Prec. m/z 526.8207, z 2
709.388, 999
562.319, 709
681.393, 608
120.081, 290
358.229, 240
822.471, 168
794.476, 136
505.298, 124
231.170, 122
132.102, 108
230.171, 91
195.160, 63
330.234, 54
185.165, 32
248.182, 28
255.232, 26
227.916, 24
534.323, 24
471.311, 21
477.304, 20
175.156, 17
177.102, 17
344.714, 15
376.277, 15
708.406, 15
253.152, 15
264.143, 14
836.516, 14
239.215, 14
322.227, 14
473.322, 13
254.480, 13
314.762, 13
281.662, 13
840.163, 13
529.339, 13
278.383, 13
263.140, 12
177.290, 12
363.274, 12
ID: [TMT6plex]-QFGFIVL
Estimated probability: 99%
Modifications: a TMT 6/10/11-plex tag on the N-terminus | Molecular formula: C50[13C]4H82N9[15N]O11 | Explained intensity: 89% | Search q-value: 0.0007 | Protein's organism: Homo sapiens | Neutral mass: 1051.627 Da | Residues whose order the peaks leave open: none
Interpreted peaks:
709.388, 999 = b4
562.319, 709 = b3
681.393, 608 = a4
120.081, 290 = Imm-F
358.229, 240 = b1
822.471, 168 = b5
794.476, 136 = a5
505.298, 124 = b2
231.170, 122 = y2
132.102, 108 = y1
230.171, 91 = intact tag
195.160, 63 = ?
330.234, 54 = a1
185.165, 32 = ?
248.182, 28 = ?
255.232, 26 = ?
227.916, 24 = ?
534.323, 24 = a3
471.311, 21 = ?
477.304, 20 = a2
175.156, 17 = ?
177.102, 17 = ?
344.714, 15 = ?
376.277, 15 = ?
708.406, 15 = ?
253.152, 15 = ?
264.143, 14 = ?
836.516, 14 = ?
239.215, 14 = ?
322.227, 14 = ?
473.322, 13 = ?
254.480, 13 = ?
314.762, 13 = ?
281.662, 13 = ?
840.163, 13 = ?
529.339, 13 = ?
278.383, 13 = ?
263.140, 12 = ?
177.290, 12 = ?
363.274, 12 = ?

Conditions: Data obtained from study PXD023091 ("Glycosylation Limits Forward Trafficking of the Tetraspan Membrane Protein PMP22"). Sample from Homo sapiens. Sample conditions: strain: HEK293; material: cell lysate; treatment: anti-myc co-immunoprecipitation (PMP22 bait); extract: anti-myc immunoprecipitate; method: TMT 6-plex, MudPIT LC-MS/MS. The sample was digested using trypsin. Acquired with HCD fragmentation.